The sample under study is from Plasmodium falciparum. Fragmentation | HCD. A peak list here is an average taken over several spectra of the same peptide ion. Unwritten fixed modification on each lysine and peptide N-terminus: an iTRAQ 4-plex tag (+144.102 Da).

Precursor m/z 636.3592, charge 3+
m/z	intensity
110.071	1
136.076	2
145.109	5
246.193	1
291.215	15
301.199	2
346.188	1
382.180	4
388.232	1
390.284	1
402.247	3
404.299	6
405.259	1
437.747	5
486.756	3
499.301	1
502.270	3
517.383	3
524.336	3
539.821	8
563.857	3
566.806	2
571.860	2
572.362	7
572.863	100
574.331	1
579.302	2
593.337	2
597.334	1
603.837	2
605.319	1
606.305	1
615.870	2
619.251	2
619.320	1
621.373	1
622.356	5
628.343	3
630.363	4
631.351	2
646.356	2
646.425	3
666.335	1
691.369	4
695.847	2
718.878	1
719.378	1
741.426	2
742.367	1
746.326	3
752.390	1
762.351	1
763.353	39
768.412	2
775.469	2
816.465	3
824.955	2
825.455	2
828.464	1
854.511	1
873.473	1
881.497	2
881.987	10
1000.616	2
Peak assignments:
whole tag	145.11
y1	291.22
b5++	382.18
KE internal	402.25
y2	404.30
PKE internal	499.30
y3	517.38
y6++	524.34
y7-H2O++	563.86
b7++	566.81
y7++	572.86
y8-H2O++	621.37
PKEE internal	628.34
y4	646.43
b9++	695.85
PKEEI internal	741.43
b5-NH3	746.33
b10++	752.39
b5	763.35
y5	775.47
y11++	816.47
PKEEIL internal	854.51
Interpretation: MSERDPKEEILK (99%)
Modifications: only the fixed ones
Elemental formula: C74[13C]9H143N20[15N]3O25S
Cleavages seen: 8 of 11